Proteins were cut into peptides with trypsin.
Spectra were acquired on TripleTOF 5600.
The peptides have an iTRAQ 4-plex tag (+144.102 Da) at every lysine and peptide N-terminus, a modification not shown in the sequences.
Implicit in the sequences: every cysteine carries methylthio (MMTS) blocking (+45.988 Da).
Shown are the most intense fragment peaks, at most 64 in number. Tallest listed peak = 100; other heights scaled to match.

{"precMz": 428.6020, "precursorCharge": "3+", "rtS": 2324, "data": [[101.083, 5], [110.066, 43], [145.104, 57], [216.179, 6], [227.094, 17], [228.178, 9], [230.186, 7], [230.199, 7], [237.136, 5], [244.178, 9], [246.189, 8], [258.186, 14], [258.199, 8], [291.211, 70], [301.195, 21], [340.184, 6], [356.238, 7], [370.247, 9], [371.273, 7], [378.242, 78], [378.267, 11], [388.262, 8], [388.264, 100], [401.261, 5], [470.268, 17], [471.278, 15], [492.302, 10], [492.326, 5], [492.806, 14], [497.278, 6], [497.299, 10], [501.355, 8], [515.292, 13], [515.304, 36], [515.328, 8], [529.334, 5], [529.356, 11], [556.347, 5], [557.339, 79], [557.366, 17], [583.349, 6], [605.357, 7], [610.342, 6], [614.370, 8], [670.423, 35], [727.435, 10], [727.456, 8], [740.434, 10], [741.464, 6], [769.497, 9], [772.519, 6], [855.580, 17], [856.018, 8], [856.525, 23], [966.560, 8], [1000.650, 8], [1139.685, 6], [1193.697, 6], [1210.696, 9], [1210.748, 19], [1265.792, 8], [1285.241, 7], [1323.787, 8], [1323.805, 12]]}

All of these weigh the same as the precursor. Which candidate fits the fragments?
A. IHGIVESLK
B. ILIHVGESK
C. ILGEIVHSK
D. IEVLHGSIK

Best fit: C

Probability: 99%
Marked peaks:
| m/z | ion |
|---|---|
| 291.211 | y1+ +K |
| 378.242 | y2+ +S |
| 515.304 | y3+ +H |
| 614.370 | y4+ +V |
| 727.456 | y5+ +I |
| 371.273 | b2+ +IL |
| 557.339 | b4+ +GE |
| 670.423 | b5+ +I |
| 769.497 | b6+ +V |
| 497.299 | b8++ +HS |
| 230.199 | a1+ |